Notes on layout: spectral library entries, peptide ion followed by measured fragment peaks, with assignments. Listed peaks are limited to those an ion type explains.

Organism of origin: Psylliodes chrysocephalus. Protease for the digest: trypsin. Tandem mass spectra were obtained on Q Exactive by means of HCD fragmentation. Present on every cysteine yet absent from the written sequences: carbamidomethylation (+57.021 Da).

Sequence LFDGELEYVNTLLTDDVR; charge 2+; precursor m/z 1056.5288
175.119/214 [y1+] 215.138/98 [int(TL)]
233.165/339 [a2+] 243.134/198 [int(EL)]
261.160/170 [b2+] 274.187/715 [y2+]
300.156/178 [int(GEL)] 302.097/329 [int(DGE)]
376.185/98 [b3+] 389.212/213 [y3+]
415.184/310 [int(DGEL)] 449.166/159 [int(FDGE)]
504.241/109 [y4+] 534.254/125 [a5+]
562.252/289 [b5+] 605.290/392 [y5+]
647.338/99 [a6+] 657.322/79 [b6-H2O+]
675.332/93 [b6+] 718.376/426 [y6+]
804.380/183 [b7+] 831.462/244 [y7+]
932.513/273 [y8+] 967.446/108 [b8+]
1029.518/95 [y9-NH3+] 1046.552/846 [y9+]
1145.617/765 [y10+] 1291.654/108 [y11-NH3+]
1308.681/1000 [y11+] 1419.723/93 [y12-H2O+]
1437.723/726 [y12+] 1550.809/490 [y13+]
1736.852/105 [y15+] 1851.879/141 [y16+]
Estimated confidence: secure, 99%

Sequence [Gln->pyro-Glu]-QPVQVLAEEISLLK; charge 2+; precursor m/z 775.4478
129.102/67 [y1-H2O+] 130.086/31 [y1-NH3+]
147.113/117 [y1+] 181.096/57 [a2+]
185.128/59 [int(LA)] 199.180/55 [int(LL-CO)]
200.139/83 [int(VQ-CO)] 201.122/77 [int(IS)]
209.092/112 [b2+] 227.175/32 [int(LL)]
228.134/565 [int(VQ)] 260.197/98 [y2+]
280.166/228 [a3+] 308.160/70 [b3+]
325.187/417 [int(PVQ)] 327.202/87 [int(VQV)]
341.218/29 [int(QVL)] 373.279/86 [y3+]
408.226/206 [a4+] 436.219/1000 [b4+]
443.214/33 [int(LAEE)] 460.312/245 [y4+]
507.293/279 [a5+] 518.258/63 [b5-NH3+]
535.288/666 [b5+] 573.395/75 [y5+]
612.863/112 [y11-H2O++] 648.375/161 [b6+]
702.444/111 [y6+] 719.404/67 [b7+]
831.485/237 [y7+] 902.520/620 [y8+]
1015.604/880 [y9+] 1114.676/246 [y10+]
1225.691/26 [y11-NH3+]
Estimated confidence: secure, 99%

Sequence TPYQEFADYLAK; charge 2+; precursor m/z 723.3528
120.081/71 [F immonium] 129.102/267 [y1-H2O+]
130.086/158 [y1-NH3+] 136.076/1000 [Y immonium]
147.113/375 [y1+] 171.113/494 [a2+]
181.097/148 [b2-H2O+] 199.108/310 [b2+]
200.139/73 [y2-H2O+] 218.150/365 [y2+]
233.128/275 [int(PY-CO)] 261.123/175 [int(PY)]
292.129/196 [int(YQ)] 331.234/132 [y3+]
344.160/107 [b3-H2O+] 350.133/46 [int(ADY)]
362.171/201 [b3+] 389.182/169 [int(PYQ)]
421.172/65 [int(YQE)] 490.228/160 [b4+]
494.296/241 [y4+] 518.225/97 [int(PYQE)]
533.765/69 [y9-H2O++] 609.324/73 [y5+]
619.272/108 [b5+] 624.303/43 [y10++]
664.314/44 [y11-NH3++] 664.815/51 [y11-NH3++ isotope]
672.827/296 [y11++] 680.363/145 [y6+]
714.831/85 [parent-NH3++] 827.431/226 [y7+]
952.405/150 [b8+] 956.465/295 [y8+]
1067.506/173 [y9-NH3+] 1084.529/258 [y9+]
1115.466/48 [b9+] 1116.471/49 [b9+ isotope]
1247.590/259 [y10+]
Estimated confidence: secure, 99%

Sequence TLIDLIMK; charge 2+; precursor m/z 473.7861
74.061/65 [a1+] 84.081/35 [K-NH3 immonium]
86.097/424 [L/I immonium] 104.053/39 [M immonium]
129.102/51 [y1-H2O+] 130.086/32 [y1-NH3+]
147.113/85 [y1+] 187.144/1000 [a2+]
197.128/34 [b2-H2O+] 199.181/47 [int(LI-CO)]
201.123/36 [int(ID-CO)] 215.139/265 [b2+]
227.175/27 [int(LI)] 229.119/49 [int(ID)]
260.141/11 [y2-H2O+] 278.153/117 [y2+]
342.202/153 [int(LID)] 391.235/33 [y3+]
455.283/30 [int(LIDL)] 504.322/61 [y4+]
619.349/100 [y5+] 732.433/232 [y6+]
845.517/11 [y7+]
Estimated confidence: secure, 99%